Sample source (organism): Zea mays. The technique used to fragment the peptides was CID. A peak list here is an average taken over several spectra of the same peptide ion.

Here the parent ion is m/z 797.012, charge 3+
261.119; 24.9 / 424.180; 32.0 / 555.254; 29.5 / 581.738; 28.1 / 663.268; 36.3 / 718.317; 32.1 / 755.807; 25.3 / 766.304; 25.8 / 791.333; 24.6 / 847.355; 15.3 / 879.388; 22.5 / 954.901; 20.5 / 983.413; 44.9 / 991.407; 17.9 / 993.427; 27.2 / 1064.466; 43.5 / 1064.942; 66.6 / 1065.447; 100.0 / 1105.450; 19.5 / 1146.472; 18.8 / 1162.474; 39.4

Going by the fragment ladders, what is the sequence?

The precursor sits at m/z 797.012 with charge 3+, so the neutral mass is 2388.014 Da.

Starting from water plus a proton (19.018), the y series reads from the C-terminus:
y? 555.254: +536.236 = a gap (residues unknown)
y? 718.317: +163.063 = Y
y? 847.355: +129.038 = E
y? 991.407: +144.052 = a gap that could be G + S
y? 1105.450: +114.043 = a gap consistent with N, or G + G
y? 1162.474: +57.024 = G
Gap from the last y ion to MH+: 1226.55 = a gap (residues unknown)

b series (read from the N-terminus; start 1.007, a proton):
b2 261.119: +260.112 = a gap that could be L/I + M(+15.99), or P + Y
b3 424.180: +163.061 = Y
b? 766.304: +342.124 = a gap (residues unknown)
b? 879.388: +113.084 = L/I
b? 993.427: +114.039 = a gap consistent with N, or G + G
b? 1064.466: +71.039 = A

b 1064.466 plus y 1162.474 differs from the neutral mass plus two protons by 163.09 = Y

Sequence with mass gaps: [260.112 Da]Y[342.124 Da]L[114.039 Da]AYG[114.043 Da][144.052 Da]EY[536.236 Da]. L is written for L/I.

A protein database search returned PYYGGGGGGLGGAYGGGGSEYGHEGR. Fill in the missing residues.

Gap 260.112 -> PY (260.116)
Gap 342.124 -> GGGGGG (342.129)
Gap 114.039 -> GG (114.043)
Gap 114.043 -> GG (114.043)
Gap 144.052 -> GS (144.053)
Gap 536.236 -> GHEGR (536.246)
Its calculated mass is 2388.016 Da, and the precursor gives 2388.014.

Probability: 99%
Labelled peaks: y5 at 555.254, y6 at 718.317, y7 at 847.355, y9 at 991.407, y11 at 1105.450, y12 at 1162.474, y12²⁺ at 581.738, y13²⁺ at 663.268, y16²⁺ at 755.807, y22²⁺ at 954.901, y23²⁺ at 983.413, y24²⁺ at 1064.942, y25²⁺ at 1146.472, b2 at 261.119, b3 at 424.180, b9 at 766.304, b10 at 879.388, b12 at 993.427, b13 at 1064.466, parent-NH3³⁺ at 791.333, y24²⁺ iso1 at 1065.447